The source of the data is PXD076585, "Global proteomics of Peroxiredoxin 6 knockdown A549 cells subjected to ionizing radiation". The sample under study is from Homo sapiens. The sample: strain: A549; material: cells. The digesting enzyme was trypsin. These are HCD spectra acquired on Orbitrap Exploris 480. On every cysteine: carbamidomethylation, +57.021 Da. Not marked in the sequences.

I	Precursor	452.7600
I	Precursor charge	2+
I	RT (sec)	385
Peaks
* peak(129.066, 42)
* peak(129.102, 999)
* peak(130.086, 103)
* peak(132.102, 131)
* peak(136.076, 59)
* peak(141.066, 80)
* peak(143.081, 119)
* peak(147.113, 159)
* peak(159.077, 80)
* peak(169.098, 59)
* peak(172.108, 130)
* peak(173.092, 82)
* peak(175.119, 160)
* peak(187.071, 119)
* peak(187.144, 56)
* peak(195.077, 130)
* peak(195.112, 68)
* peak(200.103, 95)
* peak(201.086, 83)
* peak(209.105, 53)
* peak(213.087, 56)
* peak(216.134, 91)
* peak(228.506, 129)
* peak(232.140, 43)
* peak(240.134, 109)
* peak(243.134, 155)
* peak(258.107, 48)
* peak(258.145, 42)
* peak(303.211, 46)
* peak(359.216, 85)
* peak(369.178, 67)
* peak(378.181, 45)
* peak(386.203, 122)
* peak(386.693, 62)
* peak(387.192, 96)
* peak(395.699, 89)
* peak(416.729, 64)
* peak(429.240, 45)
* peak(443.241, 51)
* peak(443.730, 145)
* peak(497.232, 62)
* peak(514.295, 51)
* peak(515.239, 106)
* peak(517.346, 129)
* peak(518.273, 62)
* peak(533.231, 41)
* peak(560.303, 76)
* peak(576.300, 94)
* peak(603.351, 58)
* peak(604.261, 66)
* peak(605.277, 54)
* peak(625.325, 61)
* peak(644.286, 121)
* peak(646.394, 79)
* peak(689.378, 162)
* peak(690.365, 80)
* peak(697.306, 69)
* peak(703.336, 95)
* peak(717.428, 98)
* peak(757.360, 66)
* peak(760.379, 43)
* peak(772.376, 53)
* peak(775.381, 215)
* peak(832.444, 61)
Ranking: {"KSLADDKK": "likely, 75%", "TIMPGTRK with an M+1 precursor": "unlikely, 5%"}
Neutral mass: 903.505 Da
Fragment annotation for the leading candidate:
147.113: y1 +K
576.300: y5
689.378: y6 +L
216.134: b2 +KS
258.145: b5++ +LAD
129.102: y1-H2O
130.086: y1-NH3